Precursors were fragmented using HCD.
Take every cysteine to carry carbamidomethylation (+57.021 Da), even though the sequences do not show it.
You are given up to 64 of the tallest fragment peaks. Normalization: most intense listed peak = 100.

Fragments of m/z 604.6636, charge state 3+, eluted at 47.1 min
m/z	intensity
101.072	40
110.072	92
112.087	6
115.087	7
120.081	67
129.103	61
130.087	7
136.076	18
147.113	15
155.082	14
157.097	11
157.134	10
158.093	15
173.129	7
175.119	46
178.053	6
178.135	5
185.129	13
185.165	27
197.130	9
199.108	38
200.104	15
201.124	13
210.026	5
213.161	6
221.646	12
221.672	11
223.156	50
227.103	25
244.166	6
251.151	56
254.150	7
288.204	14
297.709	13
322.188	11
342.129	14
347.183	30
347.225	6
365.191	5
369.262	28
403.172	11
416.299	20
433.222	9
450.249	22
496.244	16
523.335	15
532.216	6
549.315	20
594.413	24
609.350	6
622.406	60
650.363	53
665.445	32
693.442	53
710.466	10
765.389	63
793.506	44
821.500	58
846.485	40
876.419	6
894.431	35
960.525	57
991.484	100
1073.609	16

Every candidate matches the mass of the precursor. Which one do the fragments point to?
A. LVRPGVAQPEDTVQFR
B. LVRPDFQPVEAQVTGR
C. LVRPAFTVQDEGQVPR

Result: A, LVRPGVAQPEDTVQFR. Matches (b and y ions) = 16 for A, 3 for B and 3 for C.

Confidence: 0.99
Matched peaks:
m/z 175.119: y1
m/z 322.188: y2
m/z 450.249: y3
m/z 549.315: y4
m/z 650.363: y5
m/z 765.389: y6
m/z 894.431: y7
m/z 991.484: y8
m/z 496.244: y8^2
m/z 213.161: b2
m/z 369.262: b3
m/z 523.335: b5
m/z 622.406: b6
m/z 693.442: b7
m/z 347.225: b7^2
m/z 821.500: b8
m/z 158.093: y1-NH3
m/z 433.222: y3-NH3
m/z 876.419: y7-H2O
m/z 185.165: a2
m/z 594.413: a6
m/z 665.445: a7
m/z 793.506: a8
m/z 129.103: internal-GV-CO
m/z 155.082: internal-PG
m/z 157.097: internal-GV
m/z 173.129: internal-TV-CO
m/z 199.108: internal-PE-CO
m/z 200.104: internal-AQ
m/z 201.124: internal-TV
m/z 227.103: internal-PE
m/z 254.150: internal-PGV
m/z 342.129: internal-PED
m/z 101.072: imm(Q)
m/z 112.087: imm(R-NH3)
m/z 120.081: imm(F)